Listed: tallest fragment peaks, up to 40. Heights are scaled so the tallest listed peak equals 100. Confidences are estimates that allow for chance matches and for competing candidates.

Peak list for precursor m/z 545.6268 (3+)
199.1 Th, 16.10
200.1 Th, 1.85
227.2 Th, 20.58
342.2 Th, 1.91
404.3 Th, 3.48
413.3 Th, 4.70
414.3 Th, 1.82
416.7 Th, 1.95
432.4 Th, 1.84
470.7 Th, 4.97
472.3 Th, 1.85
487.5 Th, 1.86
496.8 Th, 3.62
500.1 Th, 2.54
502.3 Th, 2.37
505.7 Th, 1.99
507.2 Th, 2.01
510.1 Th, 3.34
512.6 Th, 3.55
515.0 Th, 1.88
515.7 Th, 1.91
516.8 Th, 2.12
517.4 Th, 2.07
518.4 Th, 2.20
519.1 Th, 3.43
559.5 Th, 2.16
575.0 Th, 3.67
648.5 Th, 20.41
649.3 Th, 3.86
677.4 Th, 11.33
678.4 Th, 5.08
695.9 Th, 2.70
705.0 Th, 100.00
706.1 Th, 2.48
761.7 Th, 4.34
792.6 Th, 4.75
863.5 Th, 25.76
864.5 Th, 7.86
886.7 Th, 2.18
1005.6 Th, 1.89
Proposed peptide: unidentified

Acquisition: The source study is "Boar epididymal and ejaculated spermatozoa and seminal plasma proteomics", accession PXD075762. Organism: Sus scrofa domesticus. SDS protein extraction, SDS-PAGE (4-20%) cut into 20 bands, in-gel digestion, C18 zip-tip cleanup; nanoLC (PepMap C18 50 cm, 90 min gradient) on LTQ Orbitrap Velos, positive DDA top-20 CID. The proteins had been digested by trypsin. Run on LTQ Orbitrap Velos, fragmented with CID. Fragment tolerance: 0.5 m/z.